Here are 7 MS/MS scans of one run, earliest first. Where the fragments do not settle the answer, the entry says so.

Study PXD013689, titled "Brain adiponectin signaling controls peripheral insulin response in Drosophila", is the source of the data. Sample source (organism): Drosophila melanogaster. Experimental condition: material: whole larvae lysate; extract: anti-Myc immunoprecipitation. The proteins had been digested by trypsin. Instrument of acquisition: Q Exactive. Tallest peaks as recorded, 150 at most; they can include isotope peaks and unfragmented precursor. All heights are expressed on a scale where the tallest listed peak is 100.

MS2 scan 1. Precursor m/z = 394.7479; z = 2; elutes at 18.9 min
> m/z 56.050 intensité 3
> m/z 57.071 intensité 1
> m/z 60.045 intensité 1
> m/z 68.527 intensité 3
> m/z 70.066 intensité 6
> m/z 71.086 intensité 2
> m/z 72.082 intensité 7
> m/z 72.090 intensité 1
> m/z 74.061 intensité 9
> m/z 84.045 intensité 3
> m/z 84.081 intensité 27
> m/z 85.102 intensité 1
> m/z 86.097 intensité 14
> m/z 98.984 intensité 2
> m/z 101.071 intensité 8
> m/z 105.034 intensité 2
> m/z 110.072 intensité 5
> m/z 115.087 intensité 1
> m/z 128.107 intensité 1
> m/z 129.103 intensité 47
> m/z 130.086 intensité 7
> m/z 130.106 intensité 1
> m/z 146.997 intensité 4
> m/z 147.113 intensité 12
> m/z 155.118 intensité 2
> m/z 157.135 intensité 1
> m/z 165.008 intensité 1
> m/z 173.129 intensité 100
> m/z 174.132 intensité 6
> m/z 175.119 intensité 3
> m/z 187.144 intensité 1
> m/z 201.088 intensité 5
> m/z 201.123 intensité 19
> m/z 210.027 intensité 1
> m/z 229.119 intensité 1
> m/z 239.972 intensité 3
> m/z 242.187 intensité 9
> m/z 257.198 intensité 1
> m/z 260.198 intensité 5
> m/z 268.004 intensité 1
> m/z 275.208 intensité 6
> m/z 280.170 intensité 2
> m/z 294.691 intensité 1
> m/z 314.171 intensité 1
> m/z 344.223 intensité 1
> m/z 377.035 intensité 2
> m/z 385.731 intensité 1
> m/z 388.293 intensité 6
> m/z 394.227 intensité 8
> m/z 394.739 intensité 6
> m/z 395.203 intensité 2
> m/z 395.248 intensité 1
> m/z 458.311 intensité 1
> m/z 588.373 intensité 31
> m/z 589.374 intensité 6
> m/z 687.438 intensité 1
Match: TVAELKK, likely
Neutral mass: 787.481 Da
Assigned peaks: a2 at 173.129, y1-H2O at 129.103, y5 at 588.373, K-NH3 immonium at 84.081, b2 at 201.123, L/I immonium at 86.097, y1 at 147.113, a1 at 74.061, int(LK) at 242.187, V immonium at 72.082, y1-NH3 at 130.086, y2 at 275.208, y3 at 388.293, y5 13C at 589.374, a2 13C at 174.132, int(AE) at 201.088, E-H2O immonium at 84.045, y1-H2O 13C at 130.106, y2-H2O at 257.198, int(AEL) at 314.171, y5++ at 294.691, y6++ at 344.223, y6 at 687.438

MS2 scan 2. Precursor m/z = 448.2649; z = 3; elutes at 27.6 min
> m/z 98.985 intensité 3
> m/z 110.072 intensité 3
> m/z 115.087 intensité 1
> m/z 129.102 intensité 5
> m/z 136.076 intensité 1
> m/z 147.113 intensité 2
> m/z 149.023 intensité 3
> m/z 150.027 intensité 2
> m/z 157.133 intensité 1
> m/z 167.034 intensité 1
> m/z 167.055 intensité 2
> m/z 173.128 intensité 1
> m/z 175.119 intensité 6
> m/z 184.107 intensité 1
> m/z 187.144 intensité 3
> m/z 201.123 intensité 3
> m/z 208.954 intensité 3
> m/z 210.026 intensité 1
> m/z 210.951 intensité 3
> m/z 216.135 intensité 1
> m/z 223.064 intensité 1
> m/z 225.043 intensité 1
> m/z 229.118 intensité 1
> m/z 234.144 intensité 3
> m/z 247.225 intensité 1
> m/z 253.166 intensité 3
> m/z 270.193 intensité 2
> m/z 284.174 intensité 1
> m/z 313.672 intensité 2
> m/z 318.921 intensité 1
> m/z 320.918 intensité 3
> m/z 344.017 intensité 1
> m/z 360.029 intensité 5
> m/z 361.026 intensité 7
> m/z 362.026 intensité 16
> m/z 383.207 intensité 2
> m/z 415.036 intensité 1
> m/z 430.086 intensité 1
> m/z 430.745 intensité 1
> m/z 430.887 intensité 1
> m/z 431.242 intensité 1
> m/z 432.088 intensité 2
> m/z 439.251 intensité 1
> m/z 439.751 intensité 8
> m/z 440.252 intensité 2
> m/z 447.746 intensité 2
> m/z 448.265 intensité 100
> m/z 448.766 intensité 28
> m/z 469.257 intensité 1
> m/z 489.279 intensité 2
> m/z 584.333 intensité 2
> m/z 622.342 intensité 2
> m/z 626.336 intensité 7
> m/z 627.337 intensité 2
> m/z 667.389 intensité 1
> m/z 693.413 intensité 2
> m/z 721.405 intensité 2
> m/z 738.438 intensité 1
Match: none found
Neutral mass: 1341.773 Da

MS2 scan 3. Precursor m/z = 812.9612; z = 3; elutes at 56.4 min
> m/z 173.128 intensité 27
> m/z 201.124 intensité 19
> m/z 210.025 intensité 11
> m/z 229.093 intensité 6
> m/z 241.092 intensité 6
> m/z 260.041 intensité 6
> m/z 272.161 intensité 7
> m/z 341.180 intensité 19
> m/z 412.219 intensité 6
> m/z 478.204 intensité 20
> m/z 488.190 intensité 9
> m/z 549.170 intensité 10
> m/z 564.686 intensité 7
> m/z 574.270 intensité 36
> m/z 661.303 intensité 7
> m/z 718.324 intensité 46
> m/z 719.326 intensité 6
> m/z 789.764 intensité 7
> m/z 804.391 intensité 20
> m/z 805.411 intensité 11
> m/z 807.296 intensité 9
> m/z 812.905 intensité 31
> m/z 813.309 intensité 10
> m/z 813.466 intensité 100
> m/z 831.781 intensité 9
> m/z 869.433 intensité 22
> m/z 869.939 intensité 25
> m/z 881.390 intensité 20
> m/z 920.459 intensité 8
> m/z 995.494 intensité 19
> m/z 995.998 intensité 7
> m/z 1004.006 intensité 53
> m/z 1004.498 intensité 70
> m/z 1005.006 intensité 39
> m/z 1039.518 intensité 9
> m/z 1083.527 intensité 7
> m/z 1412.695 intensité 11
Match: unknown
Neutral mass: 2435.862 Da

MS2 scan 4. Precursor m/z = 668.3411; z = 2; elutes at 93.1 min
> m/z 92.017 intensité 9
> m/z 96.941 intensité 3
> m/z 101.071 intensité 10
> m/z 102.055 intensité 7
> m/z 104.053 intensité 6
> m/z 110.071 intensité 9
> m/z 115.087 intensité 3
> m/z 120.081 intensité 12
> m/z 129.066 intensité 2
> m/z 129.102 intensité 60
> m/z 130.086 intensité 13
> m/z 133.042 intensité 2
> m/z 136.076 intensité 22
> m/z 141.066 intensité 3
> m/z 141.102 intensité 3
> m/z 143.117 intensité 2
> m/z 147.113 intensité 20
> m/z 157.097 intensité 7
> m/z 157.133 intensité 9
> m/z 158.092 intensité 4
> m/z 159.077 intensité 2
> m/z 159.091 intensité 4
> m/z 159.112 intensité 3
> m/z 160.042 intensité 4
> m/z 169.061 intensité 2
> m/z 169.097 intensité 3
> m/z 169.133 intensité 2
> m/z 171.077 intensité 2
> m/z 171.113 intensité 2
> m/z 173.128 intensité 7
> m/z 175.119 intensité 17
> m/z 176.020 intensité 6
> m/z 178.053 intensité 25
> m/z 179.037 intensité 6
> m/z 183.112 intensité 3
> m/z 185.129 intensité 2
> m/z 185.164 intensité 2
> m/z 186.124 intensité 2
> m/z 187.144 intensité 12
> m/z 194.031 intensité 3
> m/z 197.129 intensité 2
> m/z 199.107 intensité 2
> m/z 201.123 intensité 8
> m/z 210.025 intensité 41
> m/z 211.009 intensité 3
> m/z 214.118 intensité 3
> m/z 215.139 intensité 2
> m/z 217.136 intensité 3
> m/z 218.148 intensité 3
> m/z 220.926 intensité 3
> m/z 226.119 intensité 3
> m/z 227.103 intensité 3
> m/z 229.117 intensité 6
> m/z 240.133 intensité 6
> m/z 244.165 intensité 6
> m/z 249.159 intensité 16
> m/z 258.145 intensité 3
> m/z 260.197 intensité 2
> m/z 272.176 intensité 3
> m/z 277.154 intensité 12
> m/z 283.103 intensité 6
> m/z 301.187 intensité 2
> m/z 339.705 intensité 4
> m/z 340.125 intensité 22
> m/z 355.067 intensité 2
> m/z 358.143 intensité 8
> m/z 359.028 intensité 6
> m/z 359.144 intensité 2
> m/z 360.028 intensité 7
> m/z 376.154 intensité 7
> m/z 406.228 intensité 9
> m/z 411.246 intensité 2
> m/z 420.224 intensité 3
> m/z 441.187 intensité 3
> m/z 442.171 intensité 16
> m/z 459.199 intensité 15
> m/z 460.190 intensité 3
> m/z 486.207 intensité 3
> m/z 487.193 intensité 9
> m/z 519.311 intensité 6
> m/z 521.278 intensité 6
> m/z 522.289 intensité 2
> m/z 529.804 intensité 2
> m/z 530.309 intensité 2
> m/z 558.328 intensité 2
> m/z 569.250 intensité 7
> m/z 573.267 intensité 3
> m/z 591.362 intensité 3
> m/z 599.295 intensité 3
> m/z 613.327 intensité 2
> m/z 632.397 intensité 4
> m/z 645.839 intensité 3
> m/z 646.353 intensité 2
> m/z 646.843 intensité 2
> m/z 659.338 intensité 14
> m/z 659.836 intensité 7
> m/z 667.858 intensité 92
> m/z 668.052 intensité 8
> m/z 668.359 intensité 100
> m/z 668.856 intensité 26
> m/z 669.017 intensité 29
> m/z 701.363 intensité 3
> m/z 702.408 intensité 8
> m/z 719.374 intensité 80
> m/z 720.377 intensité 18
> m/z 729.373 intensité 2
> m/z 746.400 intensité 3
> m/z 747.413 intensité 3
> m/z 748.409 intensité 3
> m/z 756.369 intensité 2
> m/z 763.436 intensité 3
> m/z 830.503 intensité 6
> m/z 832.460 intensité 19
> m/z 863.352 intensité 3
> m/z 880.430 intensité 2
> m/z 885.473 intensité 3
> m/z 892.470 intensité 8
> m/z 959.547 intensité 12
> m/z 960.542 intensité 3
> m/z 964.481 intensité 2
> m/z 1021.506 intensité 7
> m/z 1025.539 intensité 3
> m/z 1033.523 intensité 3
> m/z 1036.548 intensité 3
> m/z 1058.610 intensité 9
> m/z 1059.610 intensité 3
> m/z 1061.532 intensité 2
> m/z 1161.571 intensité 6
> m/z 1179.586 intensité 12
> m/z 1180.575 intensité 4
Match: GVGTEEMLISTAK, probable
Chemical formula: C56H98N14O21S
Intensity explained: 19%
Neutral mass: 1334.668 Da
Assigned peaks: a2 at 129.102, y1 at 147.113, prec-H2O++ at 659.338, y1-NH3 at 130.086, y11 at 1179.586, y4 at 406.228, y8 at 892.470, y2-NH3 at 201.123, b2 at 157.097, E immonium at 102.055, prec-H2O++ 13C at 659.836, y11-H2O at 1161.571, M immonium at 104.053, int(VGT-H2O) at 240.133, y5 at 519.311, y6 at 632.397, y7-NH3 at 746.400, y7 at 763.436, b3 at 214.118, y2 at 218.148, int(VGT) at 258.145, a3 at 186.124, y3-H2O at 301.187
Apparently also in the isolation window: QGNGFIPTTC(+57.02)LK (2+, m/z 668.34): y2 at 260.197, y3 at 420.224, y6 at 719.374, y7 at 832.460, y9 at 1036.548

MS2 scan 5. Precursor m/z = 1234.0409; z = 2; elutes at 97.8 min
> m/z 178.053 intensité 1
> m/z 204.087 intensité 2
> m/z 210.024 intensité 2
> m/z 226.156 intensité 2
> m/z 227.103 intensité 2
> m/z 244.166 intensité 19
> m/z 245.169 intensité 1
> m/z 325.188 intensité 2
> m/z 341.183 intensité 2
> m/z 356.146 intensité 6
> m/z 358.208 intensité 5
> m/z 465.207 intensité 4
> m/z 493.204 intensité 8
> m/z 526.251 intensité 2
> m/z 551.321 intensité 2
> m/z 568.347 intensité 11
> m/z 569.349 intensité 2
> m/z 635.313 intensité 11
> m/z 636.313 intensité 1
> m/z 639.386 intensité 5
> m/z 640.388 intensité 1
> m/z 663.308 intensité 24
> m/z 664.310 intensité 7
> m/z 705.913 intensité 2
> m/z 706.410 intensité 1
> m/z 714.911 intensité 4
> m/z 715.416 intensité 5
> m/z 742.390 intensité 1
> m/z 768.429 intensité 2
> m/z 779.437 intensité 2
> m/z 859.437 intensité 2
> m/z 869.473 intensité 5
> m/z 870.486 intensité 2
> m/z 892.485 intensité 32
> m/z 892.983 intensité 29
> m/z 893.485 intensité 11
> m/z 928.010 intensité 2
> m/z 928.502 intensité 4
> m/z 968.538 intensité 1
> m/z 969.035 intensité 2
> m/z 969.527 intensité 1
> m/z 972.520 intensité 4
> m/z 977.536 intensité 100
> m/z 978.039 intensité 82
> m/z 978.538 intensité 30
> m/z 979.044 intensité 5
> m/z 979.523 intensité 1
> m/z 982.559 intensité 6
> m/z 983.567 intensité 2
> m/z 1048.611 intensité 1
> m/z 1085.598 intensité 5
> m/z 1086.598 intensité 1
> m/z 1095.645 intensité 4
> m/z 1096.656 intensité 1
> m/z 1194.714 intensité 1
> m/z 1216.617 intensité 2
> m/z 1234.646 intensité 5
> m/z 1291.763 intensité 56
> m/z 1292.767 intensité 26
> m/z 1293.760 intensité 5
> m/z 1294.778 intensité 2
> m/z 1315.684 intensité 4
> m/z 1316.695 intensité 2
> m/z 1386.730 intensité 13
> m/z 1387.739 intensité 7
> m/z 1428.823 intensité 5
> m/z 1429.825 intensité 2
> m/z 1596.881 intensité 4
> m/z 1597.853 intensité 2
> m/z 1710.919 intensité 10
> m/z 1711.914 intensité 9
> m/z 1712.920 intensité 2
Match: not identified
Neutral mass: 2466.067 Da

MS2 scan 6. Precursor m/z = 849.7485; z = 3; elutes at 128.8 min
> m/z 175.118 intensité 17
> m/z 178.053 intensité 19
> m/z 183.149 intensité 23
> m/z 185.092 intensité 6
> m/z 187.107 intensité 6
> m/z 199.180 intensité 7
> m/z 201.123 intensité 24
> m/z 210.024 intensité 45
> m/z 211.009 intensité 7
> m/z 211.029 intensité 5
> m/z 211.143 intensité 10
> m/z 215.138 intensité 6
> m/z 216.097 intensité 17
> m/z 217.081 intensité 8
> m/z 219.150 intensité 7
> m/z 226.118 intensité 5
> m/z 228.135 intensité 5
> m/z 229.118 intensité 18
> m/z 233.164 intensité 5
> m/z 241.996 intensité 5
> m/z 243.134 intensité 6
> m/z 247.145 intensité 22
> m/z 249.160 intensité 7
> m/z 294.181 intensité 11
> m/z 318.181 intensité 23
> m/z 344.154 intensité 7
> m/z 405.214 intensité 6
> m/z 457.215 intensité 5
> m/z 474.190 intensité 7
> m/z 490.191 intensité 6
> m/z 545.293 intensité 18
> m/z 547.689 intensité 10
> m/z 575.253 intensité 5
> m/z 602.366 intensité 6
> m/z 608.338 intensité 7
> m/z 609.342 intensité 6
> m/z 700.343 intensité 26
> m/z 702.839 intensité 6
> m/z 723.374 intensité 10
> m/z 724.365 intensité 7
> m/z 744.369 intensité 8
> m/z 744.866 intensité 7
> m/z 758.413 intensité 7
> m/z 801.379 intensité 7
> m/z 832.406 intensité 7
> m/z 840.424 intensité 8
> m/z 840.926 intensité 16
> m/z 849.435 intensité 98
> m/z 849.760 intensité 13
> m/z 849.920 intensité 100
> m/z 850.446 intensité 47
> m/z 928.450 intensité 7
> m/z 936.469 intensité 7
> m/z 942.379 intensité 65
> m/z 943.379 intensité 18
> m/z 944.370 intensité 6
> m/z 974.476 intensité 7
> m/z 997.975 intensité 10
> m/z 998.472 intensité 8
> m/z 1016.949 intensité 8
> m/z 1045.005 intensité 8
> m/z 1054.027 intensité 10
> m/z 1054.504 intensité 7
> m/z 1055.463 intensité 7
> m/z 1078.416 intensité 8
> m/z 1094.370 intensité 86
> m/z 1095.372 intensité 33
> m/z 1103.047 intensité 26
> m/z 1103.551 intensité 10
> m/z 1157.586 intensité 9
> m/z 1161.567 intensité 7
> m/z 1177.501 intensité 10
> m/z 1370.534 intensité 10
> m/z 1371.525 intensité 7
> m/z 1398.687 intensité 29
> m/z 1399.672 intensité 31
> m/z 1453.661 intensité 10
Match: none found
Neutral mass: 2546.224 Da

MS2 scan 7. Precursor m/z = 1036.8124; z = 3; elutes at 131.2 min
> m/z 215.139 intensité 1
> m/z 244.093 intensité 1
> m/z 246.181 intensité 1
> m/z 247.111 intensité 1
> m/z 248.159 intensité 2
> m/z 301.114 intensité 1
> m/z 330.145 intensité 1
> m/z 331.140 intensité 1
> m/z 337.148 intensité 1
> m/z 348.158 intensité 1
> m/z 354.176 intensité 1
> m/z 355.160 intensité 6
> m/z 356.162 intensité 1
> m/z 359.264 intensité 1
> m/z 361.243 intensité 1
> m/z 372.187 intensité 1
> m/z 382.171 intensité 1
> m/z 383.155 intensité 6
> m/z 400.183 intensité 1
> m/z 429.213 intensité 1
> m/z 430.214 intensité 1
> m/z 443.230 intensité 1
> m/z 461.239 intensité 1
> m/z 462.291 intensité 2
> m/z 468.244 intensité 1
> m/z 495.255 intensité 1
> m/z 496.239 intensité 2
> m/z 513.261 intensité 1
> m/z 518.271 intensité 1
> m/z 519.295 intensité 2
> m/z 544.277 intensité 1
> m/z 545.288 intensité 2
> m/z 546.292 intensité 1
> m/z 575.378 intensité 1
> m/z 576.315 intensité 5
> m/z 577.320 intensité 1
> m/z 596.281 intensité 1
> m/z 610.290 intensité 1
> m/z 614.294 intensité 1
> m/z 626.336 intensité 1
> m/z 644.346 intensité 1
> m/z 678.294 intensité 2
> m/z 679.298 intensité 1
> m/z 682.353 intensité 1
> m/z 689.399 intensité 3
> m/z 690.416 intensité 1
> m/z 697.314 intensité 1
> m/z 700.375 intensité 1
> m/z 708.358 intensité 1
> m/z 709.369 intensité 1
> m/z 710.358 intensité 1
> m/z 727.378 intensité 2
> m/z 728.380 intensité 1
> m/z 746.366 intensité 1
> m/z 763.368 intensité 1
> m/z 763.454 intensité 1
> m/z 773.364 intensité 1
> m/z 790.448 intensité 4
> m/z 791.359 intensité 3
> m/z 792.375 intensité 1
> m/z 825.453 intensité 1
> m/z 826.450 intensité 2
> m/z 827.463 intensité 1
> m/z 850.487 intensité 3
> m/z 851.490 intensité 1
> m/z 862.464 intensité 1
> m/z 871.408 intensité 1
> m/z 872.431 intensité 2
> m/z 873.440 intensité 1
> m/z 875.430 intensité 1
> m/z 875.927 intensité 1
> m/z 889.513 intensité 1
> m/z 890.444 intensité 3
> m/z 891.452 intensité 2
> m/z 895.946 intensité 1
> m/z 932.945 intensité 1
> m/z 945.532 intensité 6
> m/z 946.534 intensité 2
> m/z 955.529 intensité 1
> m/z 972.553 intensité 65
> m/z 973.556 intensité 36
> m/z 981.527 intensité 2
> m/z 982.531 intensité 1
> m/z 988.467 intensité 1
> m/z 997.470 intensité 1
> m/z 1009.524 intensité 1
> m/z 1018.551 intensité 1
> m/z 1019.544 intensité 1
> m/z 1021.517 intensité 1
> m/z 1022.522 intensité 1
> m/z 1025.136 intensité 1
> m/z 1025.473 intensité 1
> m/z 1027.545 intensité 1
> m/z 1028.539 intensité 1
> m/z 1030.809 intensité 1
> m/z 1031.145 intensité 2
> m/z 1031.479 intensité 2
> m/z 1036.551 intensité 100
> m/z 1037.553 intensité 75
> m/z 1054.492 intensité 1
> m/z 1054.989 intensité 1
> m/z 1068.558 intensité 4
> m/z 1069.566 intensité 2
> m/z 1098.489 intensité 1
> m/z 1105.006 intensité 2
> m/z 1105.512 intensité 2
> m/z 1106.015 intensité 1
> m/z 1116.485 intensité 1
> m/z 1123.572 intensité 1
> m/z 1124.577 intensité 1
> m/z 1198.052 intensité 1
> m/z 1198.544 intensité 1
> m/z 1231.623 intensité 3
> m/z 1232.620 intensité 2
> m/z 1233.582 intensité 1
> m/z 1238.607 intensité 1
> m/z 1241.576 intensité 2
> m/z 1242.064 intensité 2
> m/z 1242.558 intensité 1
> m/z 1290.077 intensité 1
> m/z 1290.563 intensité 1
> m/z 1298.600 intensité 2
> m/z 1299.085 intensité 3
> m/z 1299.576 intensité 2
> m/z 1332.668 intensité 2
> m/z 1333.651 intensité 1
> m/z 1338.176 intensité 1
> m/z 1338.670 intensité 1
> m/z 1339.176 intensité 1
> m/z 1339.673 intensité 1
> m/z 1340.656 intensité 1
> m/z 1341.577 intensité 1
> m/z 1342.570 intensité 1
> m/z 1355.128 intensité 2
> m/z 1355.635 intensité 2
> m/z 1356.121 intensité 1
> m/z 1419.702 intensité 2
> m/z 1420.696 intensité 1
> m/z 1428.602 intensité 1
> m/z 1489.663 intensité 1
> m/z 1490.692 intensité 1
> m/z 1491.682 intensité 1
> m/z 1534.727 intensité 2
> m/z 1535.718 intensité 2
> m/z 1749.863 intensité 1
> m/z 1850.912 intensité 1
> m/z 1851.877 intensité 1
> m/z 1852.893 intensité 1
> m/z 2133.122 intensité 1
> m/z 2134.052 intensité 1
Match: unidentified
Neutral mass: 3107.415 Da